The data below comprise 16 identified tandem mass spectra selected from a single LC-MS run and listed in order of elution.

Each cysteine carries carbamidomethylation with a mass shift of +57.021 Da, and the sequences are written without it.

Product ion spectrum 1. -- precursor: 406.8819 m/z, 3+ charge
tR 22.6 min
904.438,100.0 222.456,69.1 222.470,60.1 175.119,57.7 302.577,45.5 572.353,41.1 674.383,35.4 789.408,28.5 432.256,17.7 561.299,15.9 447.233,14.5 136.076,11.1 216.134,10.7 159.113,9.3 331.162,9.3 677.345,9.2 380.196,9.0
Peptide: VSKDDLEKER
P(correct): 99%
Other possibilities: nothing close
Precursor error: -1.1 ppm | Explained intensity: 52% | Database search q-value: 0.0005 | Species: Cajanus cajan | Residues whose order the peaks leave open: V1-K3, K8-E9
Peak labels: 159.113 is a_2, 175.119 is y_1, 216.134 is internal SK, 331.162 is internal SKD, 432.256 is y_3, 561.299 is y_4, 674.383 is y_5, 789.408 is y_6, 904.438 is y_7

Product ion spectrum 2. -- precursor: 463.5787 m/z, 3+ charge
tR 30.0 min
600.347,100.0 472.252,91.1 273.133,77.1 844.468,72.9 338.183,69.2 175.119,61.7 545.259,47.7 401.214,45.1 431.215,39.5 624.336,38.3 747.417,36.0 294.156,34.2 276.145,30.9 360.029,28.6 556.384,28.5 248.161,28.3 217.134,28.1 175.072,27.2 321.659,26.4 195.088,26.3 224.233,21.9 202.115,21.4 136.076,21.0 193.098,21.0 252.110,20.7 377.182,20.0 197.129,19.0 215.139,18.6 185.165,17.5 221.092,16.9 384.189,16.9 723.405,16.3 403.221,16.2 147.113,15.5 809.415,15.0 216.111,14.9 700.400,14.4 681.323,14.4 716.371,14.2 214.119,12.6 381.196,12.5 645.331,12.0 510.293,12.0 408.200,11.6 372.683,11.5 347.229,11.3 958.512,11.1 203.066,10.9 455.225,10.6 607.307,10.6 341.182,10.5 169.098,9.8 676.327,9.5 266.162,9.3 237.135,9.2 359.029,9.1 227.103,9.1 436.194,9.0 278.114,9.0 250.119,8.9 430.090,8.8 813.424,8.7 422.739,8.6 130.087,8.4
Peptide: HGVHNPFKAPER
P(correct): 99%
Other possibilities: nothing close
Precursor error: +2.4 ppm | Explained intensity: 55% | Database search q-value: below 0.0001 | Residues whose order the peaks leave open: H1-G2, P10-E11
Peak labels: 169.098 is internal AP, 175.119 is y_1, 195.088 is b_2, 216.111 is b_4^2, 227.103 is internal PE, 237.135 is internal VH, 252.110 is internal HN, 266.162 is a_3, 273.133 is b_5^2, 276.145 is b_3-H2O, 294.156 is b_3, 321.659 is b_6^2, 384.189 is y_3-NH3, 401.214 is y_3, 403.221 is a_4, 408.200 is internal GVHN, 422.739 is y_7^2, 431.215 is b_4, 455.225 is y_4-NH3, 472.252 is y_4, 545.259 is b_5, 600.347 is y_5, 747.417 is y_6, 844.468 is y_7, 958.512 is y_8

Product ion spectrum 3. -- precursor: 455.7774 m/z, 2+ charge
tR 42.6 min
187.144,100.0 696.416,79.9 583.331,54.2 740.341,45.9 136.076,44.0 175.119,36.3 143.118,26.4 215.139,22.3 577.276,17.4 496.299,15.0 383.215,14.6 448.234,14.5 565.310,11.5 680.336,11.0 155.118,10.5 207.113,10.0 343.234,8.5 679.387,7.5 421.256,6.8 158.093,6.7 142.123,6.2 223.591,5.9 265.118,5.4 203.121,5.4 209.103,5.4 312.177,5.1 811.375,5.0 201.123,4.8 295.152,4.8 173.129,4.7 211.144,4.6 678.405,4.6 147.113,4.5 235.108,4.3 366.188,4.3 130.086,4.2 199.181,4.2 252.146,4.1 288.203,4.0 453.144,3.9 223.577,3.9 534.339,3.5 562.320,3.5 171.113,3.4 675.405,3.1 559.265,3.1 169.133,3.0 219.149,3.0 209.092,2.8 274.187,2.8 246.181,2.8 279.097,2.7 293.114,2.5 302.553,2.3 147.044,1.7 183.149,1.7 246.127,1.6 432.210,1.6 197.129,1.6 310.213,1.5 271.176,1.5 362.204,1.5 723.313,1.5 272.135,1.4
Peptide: TIISIAHR
P(correct): 99%
Other possibilities: nothing close
Precursor error: +0.7 ppm | Explained intensity: 54% | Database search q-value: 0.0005 | Residues whose order the peaks leave open: T1-I2
Peak labels: 158.093 is y_1-NH3, 173.129 is internal IS-CO, 175.119 is y_1, 187.144 is a_2, 197.129 is b_2-H2O, 201.123 is internal IS, 209.103 is internal AH, 215.139 is b_2, 295.152 is y_2-NH3, 310.213 is b_3-H2O, 312.177 is y_2, 366.188 is y_3-NH3, 383.215 is y_3, 496.299 is y_4, 583.331 is y_5, 678.405 is y_6-H2O, 679.387 is y_6-NH3, 696.416 is y_6

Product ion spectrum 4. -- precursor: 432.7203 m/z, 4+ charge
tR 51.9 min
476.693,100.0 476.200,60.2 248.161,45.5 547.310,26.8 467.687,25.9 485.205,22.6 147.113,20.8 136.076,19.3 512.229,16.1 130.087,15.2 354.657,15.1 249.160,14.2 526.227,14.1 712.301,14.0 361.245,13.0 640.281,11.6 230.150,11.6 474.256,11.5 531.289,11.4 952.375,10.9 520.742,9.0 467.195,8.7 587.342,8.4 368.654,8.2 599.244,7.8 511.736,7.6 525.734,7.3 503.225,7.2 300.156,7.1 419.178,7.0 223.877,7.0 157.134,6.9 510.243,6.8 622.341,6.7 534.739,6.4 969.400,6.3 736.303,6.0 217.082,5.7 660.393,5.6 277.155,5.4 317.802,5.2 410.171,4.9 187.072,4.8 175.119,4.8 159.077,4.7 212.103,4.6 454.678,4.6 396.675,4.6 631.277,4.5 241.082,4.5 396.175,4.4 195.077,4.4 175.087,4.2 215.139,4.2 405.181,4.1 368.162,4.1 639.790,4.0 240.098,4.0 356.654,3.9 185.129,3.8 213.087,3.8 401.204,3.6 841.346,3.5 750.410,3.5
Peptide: QESDRHTDVLDAITK
P(correct): 90%
Other possibilities: nothing close
Precursor error: +2.0 ppm | Explained intensity: 65% | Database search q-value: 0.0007 | Species: Cajanus cajan | Residues whose order the peaks leave open: Q1-D8, D11-A12
Peak labels: 130.087 is y_1-NH3, 147.113 is y_1, 157.134 is internal AI-CO, 159.077 is internal DA-CO, 185.129 is internal AI, 187.072 is internal DA, 215.139 is internal IT, 217.082 is internal ES, 230.150 is y_2-H2O, 240.098 is b_2-H2O, 241.082 is b_2-NH3, 248.161 is y_2, 300.156 is internal LDA, 361.245 is y_3, 368.162 is b_6-H2O^2, 368.654 is b_6-NH3^2, 401.204 is internal DAIT, 419.178 is b_7-NH3^2, 476.200 is b_8-H2O^2, 476.693 is b_8-NH3^2, 485.205 is b_8^2, 510.243 is internal DRHT, 525.734 is b_9-H2O^2, 526.227 is b_9-NH3^2, 534.739 is b_9^2, 547.310 is y_5, 599.244 is b_5-NH3, 639.790 is b_11-H2O^2, 640.281 is b_11-NH3^2, 660.393 is y_6, 736.303 is b_6-NH3, 952.375 is b_8-NH3, 969.400 is b_8

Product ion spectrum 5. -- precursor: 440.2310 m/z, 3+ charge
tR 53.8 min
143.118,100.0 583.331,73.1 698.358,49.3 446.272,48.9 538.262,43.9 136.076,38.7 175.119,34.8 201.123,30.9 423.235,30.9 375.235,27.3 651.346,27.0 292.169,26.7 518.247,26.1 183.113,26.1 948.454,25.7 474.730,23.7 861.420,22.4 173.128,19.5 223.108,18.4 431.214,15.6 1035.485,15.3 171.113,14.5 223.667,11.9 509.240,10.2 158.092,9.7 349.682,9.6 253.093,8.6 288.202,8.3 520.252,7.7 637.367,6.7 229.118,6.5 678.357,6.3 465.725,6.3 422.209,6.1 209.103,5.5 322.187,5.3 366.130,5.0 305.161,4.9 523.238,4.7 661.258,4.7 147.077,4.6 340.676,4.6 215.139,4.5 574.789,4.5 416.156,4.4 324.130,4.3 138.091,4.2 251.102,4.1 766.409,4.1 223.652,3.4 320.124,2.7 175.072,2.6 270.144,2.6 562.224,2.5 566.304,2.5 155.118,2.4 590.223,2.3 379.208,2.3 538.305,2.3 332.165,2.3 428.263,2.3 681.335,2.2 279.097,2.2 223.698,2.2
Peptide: GILSSYDHASIR
P(correct): 99%
Other possibilities: nothing close
Precursor error: +2.6 ppm | Explained intensity: 79% | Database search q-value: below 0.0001 | Residues whose order the peaks leave open: G1-I2
Peak labels: 136.076 is immonium Y, 143.118 is a_2, 147.077 is internal SS-CO, 158.092 is y_1-NH3, 171.113 is b_2, 173.128 is internal LS-CO, 175.072 is internal SS, 175.119 is y_1, 183.113 is internal LS-H2O, 201.123 is internal LS, 209.103 is internal HA, 223.108 is internal SY-CO, 251.102 is internal SY, 253.093 is internal DH, 279.097 is internal YD, 288.202 is y_2, 292.169 is y_5^2, 324.130 is internal DHA, 340.676 is y_6-H2O^2, 349.682 is y_6^2, 366.130 is internal SYD, 375.235 is y_3, 416.156 is internal YDH, 422.209 is y_7-H2O^2, 428.263 is y_4-H2O, 431.214 is y_7^2, 446.272 is y_4, 465.725 is y_8-H2O^2, 474.730 is y_8^2, 509.240 is y_9-H2O^2, 518.247 is y_9^2, 566.304 is y_5-NH3, 574.789 is y_10^2, 583.331 is y_5, 681.335 is y_6-NH3, 698.358 is y_6, 861.420 is y_7, 948.454 is y_8, 1035.485 is y_9

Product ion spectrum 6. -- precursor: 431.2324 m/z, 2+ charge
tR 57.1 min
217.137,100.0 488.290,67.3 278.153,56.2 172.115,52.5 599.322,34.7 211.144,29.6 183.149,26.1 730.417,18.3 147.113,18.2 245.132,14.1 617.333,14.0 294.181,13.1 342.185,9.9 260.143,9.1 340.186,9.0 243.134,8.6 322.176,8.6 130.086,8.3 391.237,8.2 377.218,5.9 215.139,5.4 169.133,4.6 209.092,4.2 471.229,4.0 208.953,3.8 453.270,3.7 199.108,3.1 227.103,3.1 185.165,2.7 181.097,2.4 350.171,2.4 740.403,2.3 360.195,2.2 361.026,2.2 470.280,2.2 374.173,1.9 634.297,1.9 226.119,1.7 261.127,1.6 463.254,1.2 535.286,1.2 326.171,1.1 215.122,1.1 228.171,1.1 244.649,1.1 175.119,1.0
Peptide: MLEPIMK
P(correct): 99%
Other possibilities: nothing close
Precursor error: +0.3 ppm | Explained intensity: 82% | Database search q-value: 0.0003 | Species: Cajanus cajan | Residues whose order the peaks leave open: none
Peak labels: 130.086 is y_1-NH3, 147.113 is y_1, 183.149 is internal PI-CO, 199.108 is internal EP-CO, 209.092 is internal EP-H2O, 211.144 is internal PI, 215.139 is internal LE-CO, 217.137 is a_2, 227.103 is internal EP, 243.134 is internal LE, 244.649 is y_4^2, 245.132 is b_2, 260.143 is y_2-H2O, 261.127 is y_2-NH3, 278.153 is y_2, 322.176 is internal LEP-H2O, 340.186 is internal LEP, 342.185 is internal PIM, 374.173 is b_3, 391.237 is y_3, 453.270 is internal LEPI, 470.280 is y_4-H2O, 471.229 is b_4, 488.290 is y_4, 599.322 is y_5-H2O, 617.333 is y_5, 730.417 is y_6

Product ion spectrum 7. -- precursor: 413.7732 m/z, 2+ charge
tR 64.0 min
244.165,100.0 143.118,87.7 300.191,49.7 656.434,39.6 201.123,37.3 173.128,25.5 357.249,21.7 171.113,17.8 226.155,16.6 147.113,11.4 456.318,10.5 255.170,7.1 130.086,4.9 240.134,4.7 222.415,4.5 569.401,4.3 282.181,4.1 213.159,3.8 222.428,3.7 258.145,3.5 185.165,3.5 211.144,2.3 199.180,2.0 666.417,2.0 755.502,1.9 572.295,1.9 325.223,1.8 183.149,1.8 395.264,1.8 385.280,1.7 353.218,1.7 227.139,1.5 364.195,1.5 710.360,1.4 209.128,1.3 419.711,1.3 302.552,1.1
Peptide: AVSLVLPK
P(correct): 99%
Other possibilities: nothing close
Precursor error: -0.7 ppm | Explained intensity: 93% | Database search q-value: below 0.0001 | Species: Cajanus cajan | Residues whose order the peaks leave open: none
Peak labels: 130.086 is y_1-NH3, 143.118 is a_2, 147.113 is y_1, 171.113 is b_2, 173.128 is internal SL-CO, 183.149 is internal LP-CO, 185.165 is internal LV-CO, 201.123 is internal SL, 211.144 is internal LP, 213.159 is internal LV, 226.155 is y_2-H2O, 227.139 is y_2-NH3, 240.134 is b_3-H2O, 244.165 is y_2, 258.145 is b_3, 282.181 is internal VSL-H2O, 300.191 is internal VSL, 353.218 is b_4-H2O, 357.249 is y_3, 456.318 is y_4, 569.401 is y_5, 656.434 is y_6, 755.502 is y_7

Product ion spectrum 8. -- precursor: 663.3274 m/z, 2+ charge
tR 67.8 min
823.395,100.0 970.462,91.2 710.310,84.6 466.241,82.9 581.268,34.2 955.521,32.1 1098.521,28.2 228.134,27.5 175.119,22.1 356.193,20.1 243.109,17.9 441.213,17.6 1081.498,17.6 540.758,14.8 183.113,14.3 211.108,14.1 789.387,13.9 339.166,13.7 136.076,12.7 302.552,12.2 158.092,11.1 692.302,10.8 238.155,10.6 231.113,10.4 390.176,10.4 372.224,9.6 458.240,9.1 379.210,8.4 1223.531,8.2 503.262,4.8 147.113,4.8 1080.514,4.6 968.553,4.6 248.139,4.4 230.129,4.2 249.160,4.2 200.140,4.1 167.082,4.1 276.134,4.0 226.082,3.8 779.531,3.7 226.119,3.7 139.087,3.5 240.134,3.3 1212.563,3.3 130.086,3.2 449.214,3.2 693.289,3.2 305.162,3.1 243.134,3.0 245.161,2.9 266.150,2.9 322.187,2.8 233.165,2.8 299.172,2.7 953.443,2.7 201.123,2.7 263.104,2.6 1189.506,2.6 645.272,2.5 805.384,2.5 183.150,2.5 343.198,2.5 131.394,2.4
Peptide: LNQFIEDSGFR
P(correct): 99%
Other possibilities: nothing close
Precursor error: -0.7 ppm | Explained intensity: 75% | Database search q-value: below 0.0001 | Species: Cajanus cajan | Residues whose order the peaks leave open: none
Peak labels: 158.092 is y_1-NH3, 175.119 is y_1, 200.140 is a_2, 211.108 is b_2-NH3, 228.134 is b_2, 243.109 is internal NQ, 243.134 is internal IE, 248.139 is internal QF-CO, 276.134 is internal QF, 305.162 is y_2-NH3, 322.187 is y_2, 339.166 is b_3-NH3, 356.193 is b_3, 379.210 is y_3, 390.176 is internal NQF, 449.214 is y_4-NH3, 466.241 is y_4, 503.262 is b_4, 540.758 is y_9-H2O^2, 581.268 is y_5, 692.302 is y_6-H2O, 693.289 is y_6-NH3, 710.310 is y_6, 805.384 is y_7-H2O, 823.395 is y_7, 953.443 is y_8-NH3, 970.462 is y_8, 1080.514 is y_9-H2O, 1081.498 is y_9-NH3, 1098.521 is y_9, 1212.563 is y_10

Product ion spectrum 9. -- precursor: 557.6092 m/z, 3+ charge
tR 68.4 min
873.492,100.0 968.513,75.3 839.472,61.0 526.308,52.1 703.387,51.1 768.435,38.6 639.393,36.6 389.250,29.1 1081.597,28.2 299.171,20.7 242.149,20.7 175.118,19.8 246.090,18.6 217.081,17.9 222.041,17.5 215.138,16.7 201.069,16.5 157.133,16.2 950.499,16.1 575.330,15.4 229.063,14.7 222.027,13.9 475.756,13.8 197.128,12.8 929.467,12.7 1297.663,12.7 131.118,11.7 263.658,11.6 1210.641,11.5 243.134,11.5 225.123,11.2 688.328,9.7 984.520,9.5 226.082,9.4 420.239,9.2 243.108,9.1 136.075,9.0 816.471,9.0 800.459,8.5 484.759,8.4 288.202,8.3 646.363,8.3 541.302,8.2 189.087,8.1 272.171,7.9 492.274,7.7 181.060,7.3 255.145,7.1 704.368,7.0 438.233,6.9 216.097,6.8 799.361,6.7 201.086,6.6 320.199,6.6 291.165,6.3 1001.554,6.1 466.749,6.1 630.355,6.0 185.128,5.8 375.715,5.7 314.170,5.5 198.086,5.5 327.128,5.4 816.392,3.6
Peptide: MNQSEIEAEIHTLR
P(correct): 99%
Other possibilities: nothing close
Precursor error: -2.2 ppm | Explained intensity: 58% | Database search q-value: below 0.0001 | Species: Cajanus cajan | Residues whose order the peaks leave open: M1-N2
Peak labels: 175.118 is y_1, 189.087 is internal SE-CO, 197.128 is internal TL-H2O, 198.086 is internal QS-H2O, 201.086 is internal EA, 215.138 is internal TL, 216.097 is internal QS, 217.081 is internal SE, 225.123 is internal EI-H2O, 229.063 is b_2-NH3, 243.108 is internal NQ, 243.134 is internal EI, 246.090 is b_2, 255.145 is y_4-NH3^2, 263.658 is y_4^2, 288.202 is y_2, 314.170 is internal IEA, 320.199 is y_5^2, 375.715 is y_6-H2O^2, 389.250 is y_3, 420.239 is y_7^2, 475.756 is y_8-H2O^2, 484.759 is y_8^2, 526.308 is y_4, 541.302 is y_9^2, 639.393 is y_5, 704.368 is y_12-H2O^2, 768.435 is y_6, 839.472 is y_7, 950.499 is y_8-H2O, 968.513 is y_8, 1081.597 is y_9, 1210.641 is y_10, 1297.663 is y_11

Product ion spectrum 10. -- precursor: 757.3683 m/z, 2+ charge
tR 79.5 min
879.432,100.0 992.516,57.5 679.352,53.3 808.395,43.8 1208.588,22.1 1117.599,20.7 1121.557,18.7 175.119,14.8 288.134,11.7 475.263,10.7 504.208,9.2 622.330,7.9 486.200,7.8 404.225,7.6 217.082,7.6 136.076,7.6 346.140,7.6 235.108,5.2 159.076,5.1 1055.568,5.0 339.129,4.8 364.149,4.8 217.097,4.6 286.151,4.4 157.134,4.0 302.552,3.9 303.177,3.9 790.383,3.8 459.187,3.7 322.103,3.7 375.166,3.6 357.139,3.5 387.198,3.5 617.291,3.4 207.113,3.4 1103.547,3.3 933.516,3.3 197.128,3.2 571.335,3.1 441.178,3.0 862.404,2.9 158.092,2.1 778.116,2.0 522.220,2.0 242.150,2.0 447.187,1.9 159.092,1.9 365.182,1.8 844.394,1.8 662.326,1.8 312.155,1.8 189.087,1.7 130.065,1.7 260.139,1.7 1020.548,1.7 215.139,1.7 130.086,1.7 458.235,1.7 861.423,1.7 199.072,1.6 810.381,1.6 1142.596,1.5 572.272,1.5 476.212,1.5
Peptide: GTFSEIAEGFATQR
P(correct): 99%
Other possibilities: nothing close
Precursor error: +0.8 ppm | Explained intensity: 81% | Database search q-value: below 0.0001 | Species: Cajanus cajan | Residues whose order the peaks leave open: G1-T2
Peak labels: 158.092 is y_1-NH3, 159.076 is b_2, 175.119 is y_1, 189.087 is internal SE-CO, 199.072 is internal SE-H2O, 207.113 is internal FS-CO, 217.082 is internal SE, 217.097 is internal FS-H2O, 235.108 is internal FS, 286.151 is y_2-NH3, 288.134 is b_3-H2O, 303.177 is y_2, 346.140 is internal FSE-H2O, 364.149 is internal FSE, 375.166 is b_4-H2O, 387.198 is y_3-NH3, 404.225 is y_3, 458.235 is y_4-NH3, 475.263 is y_4, 504.208 is b_5-H2O, 522.220 is b_5, 617.291 is b_6-H2O, 622.330 is y_5, 662.326 is y_6-NH3, 679.352 is y_6, 790.383 is y_7-H2O, 808.395 is y_7, 861.423 is y_8-H2O, 862.404 is y_8-NH3, 879.432 is y_8, 992.516 is y_9, 1103.547 is y_10-H2O, 1121.557 is y_10, 1208.588 is y_11

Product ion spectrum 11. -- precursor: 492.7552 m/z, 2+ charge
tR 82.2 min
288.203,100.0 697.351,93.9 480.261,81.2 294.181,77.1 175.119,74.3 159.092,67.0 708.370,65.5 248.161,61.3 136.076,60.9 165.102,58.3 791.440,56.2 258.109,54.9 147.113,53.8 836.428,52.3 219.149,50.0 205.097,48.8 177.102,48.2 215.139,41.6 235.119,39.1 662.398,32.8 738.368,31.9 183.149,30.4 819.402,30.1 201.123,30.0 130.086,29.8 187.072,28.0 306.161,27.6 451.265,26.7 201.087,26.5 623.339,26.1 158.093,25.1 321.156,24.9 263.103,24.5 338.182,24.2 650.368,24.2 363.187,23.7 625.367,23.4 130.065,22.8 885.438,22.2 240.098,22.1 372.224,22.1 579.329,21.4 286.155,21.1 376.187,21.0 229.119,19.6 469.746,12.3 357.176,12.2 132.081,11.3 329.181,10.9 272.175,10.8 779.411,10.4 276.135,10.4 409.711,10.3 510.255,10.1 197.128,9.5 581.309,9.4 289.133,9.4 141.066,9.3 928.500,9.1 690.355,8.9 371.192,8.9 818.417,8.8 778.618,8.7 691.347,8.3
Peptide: VFDLFDTK
P(correct): 99%
Other possibilities: nothing close
Precursor error: -0.6 ppm | Explained intensity: 15% | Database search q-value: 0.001 | Residues whose order the peaks leave open: none
Peak labels: 130.086 is y_1-NH3, 147.113 is y_1, 219.149 is a_2, 248.161 is y_2, 363.187 is y_3, 510.255 is y_4, 623.339 is y_5, 738.368 is y_6, 885.438 is y_7
Further peaks fit a co-eluting peptide: FGEAVWFK [z=2] - 205.097 is b_2, 294.181 is y_2, 480.261 is y_3, 579.329 is y_4, 650.368 is y_5, 779.411 is y_6, 836.428 is y_7

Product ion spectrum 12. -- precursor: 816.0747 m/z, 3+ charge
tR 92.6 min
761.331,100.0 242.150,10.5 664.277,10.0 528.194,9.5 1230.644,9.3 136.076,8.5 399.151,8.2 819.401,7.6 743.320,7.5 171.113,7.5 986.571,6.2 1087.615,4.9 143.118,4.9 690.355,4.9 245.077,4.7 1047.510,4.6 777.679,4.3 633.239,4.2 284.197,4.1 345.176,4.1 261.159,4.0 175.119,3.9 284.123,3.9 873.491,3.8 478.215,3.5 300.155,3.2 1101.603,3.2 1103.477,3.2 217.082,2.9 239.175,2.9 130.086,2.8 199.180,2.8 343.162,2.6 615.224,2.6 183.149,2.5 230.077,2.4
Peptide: GILQPHNLIDELDNIPGEDESK
P(correct): 90%
Other possibilities: nothing close
Precursor error: -0.0 ppm | Explained intensity: 81% | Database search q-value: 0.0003 | Species: Cajanus cajan | Residues whose order the peaks leave open: G1-I2, Q4-L8, D13-I15, G17-E18, D19-K22
Peak labels: 130.086 is y_1-NH3, 143.118 is a_2, 171.113 is b_2, 217.082 is internal ES, 230.077 is internal DN, 242.150 is internal LQ, 245.077 is internal DE, 284.123 is internal PGE, 284.197 is b_3, 343.162 is internal LDN, 345.176 is y_3-H2O, 399.151 is internal PGED, 478.215 is y_4, 528.194 is internal PGEDE, 615.224 is internal PGEDES, 664.277 is y_6, 690.355 is internal PHNLID, 743.320 is y_7-H2O, 761.331 is y_7, 873.491 is b_8, 986.571 is b_9, 1101.603 is b_10, 1103.477 is y_10, 1230.644 is b_11

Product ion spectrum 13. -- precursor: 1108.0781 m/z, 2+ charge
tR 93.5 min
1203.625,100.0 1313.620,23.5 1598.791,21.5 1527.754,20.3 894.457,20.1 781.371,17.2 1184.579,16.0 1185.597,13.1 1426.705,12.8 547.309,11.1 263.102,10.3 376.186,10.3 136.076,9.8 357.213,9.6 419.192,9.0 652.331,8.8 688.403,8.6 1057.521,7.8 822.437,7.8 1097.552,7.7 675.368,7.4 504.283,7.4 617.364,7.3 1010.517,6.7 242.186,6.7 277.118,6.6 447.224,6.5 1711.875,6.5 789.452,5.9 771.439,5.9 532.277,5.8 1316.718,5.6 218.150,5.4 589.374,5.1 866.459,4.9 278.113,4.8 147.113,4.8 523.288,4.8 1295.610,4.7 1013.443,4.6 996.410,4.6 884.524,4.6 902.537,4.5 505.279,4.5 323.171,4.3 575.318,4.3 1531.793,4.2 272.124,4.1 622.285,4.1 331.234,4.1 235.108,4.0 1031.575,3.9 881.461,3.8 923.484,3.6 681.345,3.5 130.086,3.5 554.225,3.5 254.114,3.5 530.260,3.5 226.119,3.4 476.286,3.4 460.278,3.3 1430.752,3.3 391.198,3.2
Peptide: LKDFLATIESSSTFQSEIAK
P(correct): 99%
Other possibilities: nothing close
Precursor error: -0.1 ppm | Explained intensity: 50% | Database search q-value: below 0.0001 | Species: Cajanus cajan | Residues whose order the peaks leave open: L1-K2
Peak labels: 130.086 is y_1-NH3, 147.113 is y_1, 218.150 is y_2, 235.108 is internal DF-CO, 242.186 is b_2, 263.102 is internal DF, 331.234 is y_3, 357.213 is b_3, 376.186 is internal DFL, 391.198 is internal KDF, 447.224 is internal DFLA, 460.278 is y_4, 476.286 is a_4, 504.283 is b_4, 547.309 is y_5, 589.374 is a_5, 617.364 is b_5, 675.368 is y_6, 688.403 is b_6, 771.439 is b_7-H2O, 789.452 is b_7, 822.437 is y_7, 884.524 is b_8-H2O, 902.537 is b_8, 923.484 is y_8, 1010.517 is y_9, 1031.575 is b_9, 1097.552 is y_10, 1184.579 is y_11, 1295.610 is y_12-H2O, 1313.620 is y_12, 1426.705 is y_13, 1527.754 is y_14, 1598.791 is y_15, 1711.875 is y_16
Further peaks fit a co-eluting peptide: GGYFEMTNIPPQTVEEIYK [z=2] - 278.113 is b_3, 554.225 is b_5, 681.345 is y_5, 881.461 is y_7, 1013.443 is b_9, 1203.625 is y_10, 1316.718 is y_11, 1430.752 is y_12, 1531.793 is y_13

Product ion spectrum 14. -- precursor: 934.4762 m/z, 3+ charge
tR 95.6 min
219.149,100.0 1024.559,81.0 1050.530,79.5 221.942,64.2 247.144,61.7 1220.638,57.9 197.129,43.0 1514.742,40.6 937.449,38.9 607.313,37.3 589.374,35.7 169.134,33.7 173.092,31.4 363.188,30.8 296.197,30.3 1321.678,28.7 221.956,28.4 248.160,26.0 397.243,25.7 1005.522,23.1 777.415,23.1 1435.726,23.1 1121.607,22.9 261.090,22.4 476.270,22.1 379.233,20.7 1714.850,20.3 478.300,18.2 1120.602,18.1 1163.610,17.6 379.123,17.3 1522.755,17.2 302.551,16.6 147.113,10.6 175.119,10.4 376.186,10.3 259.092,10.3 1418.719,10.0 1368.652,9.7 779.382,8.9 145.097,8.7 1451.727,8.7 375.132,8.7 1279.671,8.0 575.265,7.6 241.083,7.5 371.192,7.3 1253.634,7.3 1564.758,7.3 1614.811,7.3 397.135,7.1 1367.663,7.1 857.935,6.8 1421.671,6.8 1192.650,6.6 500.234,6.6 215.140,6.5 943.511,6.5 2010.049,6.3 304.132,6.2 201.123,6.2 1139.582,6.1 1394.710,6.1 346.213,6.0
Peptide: FVEESSIPVVTVFNNDPSNHPFVVK
P(correct): 90%
Other possibilities: nothing close
Precursor error: -0.2 ppm | Explained intensity: 34% | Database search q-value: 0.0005 | Species: Cajanus cajan | Residues whose order the peaks leave open: F1-V2, E4-I7, P8-V10, T11-V12, P17-H20, P21-V24
Peak labels: 147.113 is y_1, 219.149 is a_2, 247.144 is b_2, 296.197 is internal PVV, 346.213 is internal FVV, 376.186 is b_3, 397.243 is internal SIPV, 589.374 is y_5, 857.935 is y_15^2, 1005.522 is y_18^2, 1024.559 is y_9, 1139.582 is y_10, 1253.634 is y_11, 1367.663 is y_12, 1514.742 is y_13, 1714.850 is y_15, 2010.049 is y_18

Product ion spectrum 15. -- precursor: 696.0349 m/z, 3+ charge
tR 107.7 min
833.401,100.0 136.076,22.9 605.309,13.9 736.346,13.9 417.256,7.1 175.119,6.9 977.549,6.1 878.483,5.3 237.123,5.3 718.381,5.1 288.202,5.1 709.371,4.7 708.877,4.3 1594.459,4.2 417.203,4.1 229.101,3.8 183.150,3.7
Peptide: TYKQPIFVYIPMMGELR
P(correct): 90%
Other possibilities: nothing close
Precursor error: +1.8 ppm | Explained intensity: 87% | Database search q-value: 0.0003 | Species: Cajanus cajan | Residues whose order the peaks leave open: T1-F7, Y9-I10, M13-E15
Peak labels: 136.076 is immonium Y, 175.119 is y_1, 229.101 is internal PM, 237.123 is a_2, 288.202 is y_2, 417.203 is y_7^2, 605.309 is y_5, 736.346 is y_6, 833.401 is y_7, 878.483 is b_7, 977.549 is b_8

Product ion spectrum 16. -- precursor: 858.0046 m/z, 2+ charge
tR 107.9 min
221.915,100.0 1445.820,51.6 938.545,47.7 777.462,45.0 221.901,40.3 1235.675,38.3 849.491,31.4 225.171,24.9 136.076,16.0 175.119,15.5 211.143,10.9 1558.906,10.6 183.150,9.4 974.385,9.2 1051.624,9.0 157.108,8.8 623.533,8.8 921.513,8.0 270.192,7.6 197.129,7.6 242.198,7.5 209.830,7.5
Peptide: RIPIPVFDLYGVGLR
P(correct): 90%
Other possibilities: nothing close
Precursor error: +1.0 ppm | Explained intensity: 63% | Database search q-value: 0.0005 | Species: Cajanus cajan | Residues whose order the peaks leave open: P3-I4, P5-D8, Y10-L14
Peak labels: 136.076 is immonium Y, 157.108 is y_1-H2O, 175.119 is y_1, 183.150 is internal IP-CO, 197.129 is internal PV, 211.143 is internal IP, 242.198 is a_2, 270.192 is b_2, 777.462 is y_7, 849.491 is precursor-NH3^2, 921.513 is b_8-NH3, 938.545 is b_8, 1051.624 is b_9, 1235.675 is y_11, 1445.820 is y_13, 1558.906 is y_14

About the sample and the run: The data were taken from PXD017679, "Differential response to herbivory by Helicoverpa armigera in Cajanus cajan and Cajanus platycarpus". Source species: Cajanus cajan. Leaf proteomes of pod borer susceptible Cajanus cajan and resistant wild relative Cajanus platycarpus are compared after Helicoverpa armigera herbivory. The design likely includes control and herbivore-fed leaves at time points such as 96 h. Proteolysis: trypsin. Note that the instrument was Q Exactive HF.